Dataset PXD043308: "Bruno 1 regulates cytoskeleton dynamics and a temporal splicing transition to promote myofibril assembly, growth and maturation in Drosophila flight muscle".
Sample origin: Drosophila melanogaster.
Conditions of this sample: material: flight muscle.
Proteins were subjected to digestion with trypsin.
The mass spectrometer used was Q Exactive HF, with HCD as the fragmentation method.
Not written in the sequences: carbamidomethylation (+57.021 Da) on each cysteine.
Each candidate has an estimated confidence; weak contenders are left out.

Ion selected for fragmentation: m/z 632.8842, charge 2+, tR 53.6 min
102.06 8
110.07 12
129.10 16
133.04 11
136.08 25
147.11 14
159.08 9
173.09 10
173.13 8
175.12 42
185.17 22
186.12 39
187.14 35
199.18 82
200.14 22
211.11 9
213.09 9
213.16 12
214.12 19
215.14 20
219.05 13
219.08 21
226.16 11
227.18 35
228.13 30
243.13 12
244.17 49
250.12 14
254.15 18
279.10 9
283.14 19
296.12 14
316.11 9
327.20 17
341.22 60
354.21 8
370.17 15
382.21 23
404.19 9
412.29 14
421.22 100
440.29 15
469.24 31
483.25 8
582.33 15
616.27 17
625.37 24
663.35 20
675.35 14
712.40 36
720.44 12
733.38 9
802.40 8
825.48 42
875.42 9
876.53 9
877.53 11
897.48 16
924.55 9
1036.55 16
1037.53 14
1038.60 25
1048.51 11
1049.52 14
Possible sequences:
* LINVLSPNAVPK: 99%
PTMs: none
Molecular formula: C58H101N15O16
Calculated mass: 1263.7551 Da
Intensity explained: 39%
Backbone bonds with an ion: 7 of 11
Protein's organism: Drosophila melanogaster
Precursor neutral mass: 1263.754 Da
Residues the ladder does not order: P7-V10
Fragment ions: 129.10 (y(1)-H2O) | 147.11 (y(1)) | 199.18 (a(2)) | 226.16 (y(2)-H2O) | 227.18 (b(2)) | 244.17 (y(2)) | 283.14 (internal-PNA) | 327.20 (internal-INV) | 341.22 (b(3)) | 370.17 (internal-SPNA) | 382.21 (internal-PNAV) | 412.29 (a(4)) | 440.29 (b(4)) | 625.37 (y(6)) | 712.40 (y(7)) | 825.48 (y(8)) | 924.55 (y(9)) | 1038.60 (y(10))